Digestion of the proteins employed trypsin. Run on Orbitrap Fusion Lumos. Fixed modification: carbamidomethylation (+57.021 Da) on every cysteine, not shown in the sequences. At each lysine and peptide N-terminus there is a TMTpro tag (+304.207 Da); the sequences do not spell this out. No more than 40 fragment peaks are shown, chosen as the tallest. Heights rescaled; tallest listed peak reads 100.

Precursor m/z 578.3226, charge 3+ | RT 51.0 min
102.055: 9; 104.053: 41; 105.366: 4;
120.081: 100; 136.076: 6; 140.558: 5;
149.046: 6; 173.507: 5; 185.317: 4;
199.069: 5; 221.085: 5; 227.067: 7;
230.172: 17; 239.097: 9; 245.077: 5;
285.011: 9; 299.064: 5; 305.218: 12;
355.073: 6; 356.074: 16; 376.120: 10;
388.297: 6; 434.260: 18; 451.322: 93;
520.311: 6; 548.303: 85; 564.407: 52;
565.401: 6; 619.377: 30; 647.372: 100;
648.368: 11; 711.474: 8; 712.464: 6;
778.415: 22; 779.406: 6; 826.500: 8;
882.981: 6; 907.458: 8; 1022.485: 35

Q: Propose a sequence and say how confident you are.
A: ENVMEDFLK (0.99)

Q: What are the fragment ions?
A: E immonium = 102.055, M immonium = 104.053, F immonium = 120.081, internal ED-H2O = 227.067, internal ED = 245.077, tag ion = 305.218, internal MED = 376.120, b1+ = 434.260, y1+ = 451.322, a2+ = 520.311, b2+ = 548.303, y2+ = 564.407, a3+ = 619.377, b3+ = 647.372, y3+ = 711.474, b4+ = 778.415, y4+ = 826.500, b5+ = 907.458, b6+ = 1022.485

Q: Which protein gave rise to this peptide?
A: 6-phosphofructo-2-kinase/fructose-2,6-bisphosphatase 2 (Pfkfb2, P70265), residues 187 to 195.

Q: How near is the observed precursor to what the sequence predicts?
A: Referenced to the computed m/z of 578.3194, the error is +5.6 ppm.

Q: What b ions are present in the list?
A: b1, b2, b3, b4, b5 and b6.

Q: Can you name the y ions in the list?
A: y1, y2, y3 and y4.